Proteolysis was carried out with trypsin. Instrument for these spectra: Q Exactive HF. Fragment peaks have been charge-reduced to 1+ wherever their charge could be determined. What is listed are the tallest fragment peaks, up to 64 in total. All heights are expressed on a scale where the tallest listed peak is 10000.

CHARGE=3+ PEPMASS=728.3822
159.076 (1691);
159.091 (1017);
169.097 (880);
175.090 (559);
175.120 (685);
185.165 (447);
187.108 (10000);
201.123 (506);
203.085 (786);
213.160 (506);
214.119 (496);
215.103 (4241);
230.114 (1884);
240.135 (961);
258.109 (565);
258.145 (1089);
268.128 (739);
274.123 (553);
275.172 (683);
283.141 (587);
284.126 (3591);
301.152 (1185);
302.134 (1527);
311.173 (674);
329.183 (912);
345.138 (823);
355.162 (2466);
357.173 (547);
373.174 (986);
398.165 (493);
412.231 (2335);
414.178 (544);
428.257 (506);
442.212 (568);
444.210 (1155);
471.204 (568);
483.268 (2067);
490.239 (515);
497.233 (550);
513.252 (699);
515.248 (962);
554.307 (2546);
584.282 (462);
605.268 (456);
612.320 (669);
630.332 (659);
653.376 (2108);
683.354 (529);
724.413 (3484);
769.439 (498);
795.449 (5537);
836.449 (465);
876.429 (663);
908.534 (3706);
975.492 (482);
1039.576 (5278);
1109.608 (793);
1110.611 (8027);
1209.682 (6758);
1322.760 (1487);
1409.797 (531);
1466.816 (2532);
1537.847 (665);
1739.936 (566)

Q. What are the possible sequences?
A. DVSAAAMAGSIVAMLAAVAAHQK (prob. 99%)

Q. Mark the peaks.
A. y2 = 275.172, y3 = 412.231, y4 = 483.268, y5 = 554.307, y6 = 653.376, y7 = 724.413, y8 = 795.449, y9 = 908.534, y10 = 1039.576, y11 = 1110.611, y12 = 1209.682, y13 = 1322.760, y14 = 1409.797, y15 = 1466.816, y16 = 1537.847, y16^2 = 769.439, y18 = 1739.936, b2 = 215.103, b3 = 302.134, b4 = 373.174, b5 = 444.210, b6 = 515.248, y2-17 = 258.145, b3-18 = 284.126, b4-18 = 355.162, b6-18 = 497.233, a2 = 187.108, int(SA) = 159.076, int(AM-28) = 175.090, int(IV-28) = 185.165, int(SI) = 201.123, int(AM) = 203.085, int(IV) = 213.160, int(AAA) = 214.119, int(SAA) = 230.114, int(AAM) = 274.123, int(SAAA) = 301.152, int(VSAA) = 329.183

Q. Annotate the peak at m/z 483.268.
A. The signal at m/z 483.268 corresponds to y4, namely the last 4 residues (AHQK), charge 1+.

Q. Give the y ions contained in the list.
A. y2, y3, y4, y5, y6, y7, y8, y9, y10, y11, y12, y13, y14, y15, y16 and y18.

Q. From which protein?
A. DNA-binding transcriptional repressor FabR (SRIMR7_22895, A0ABY3Z4W7), residues 162 to 184.

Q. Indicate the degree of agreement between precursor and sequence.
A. The theoretical m/z is 728.3819, which gives an error of +0.4 ppm.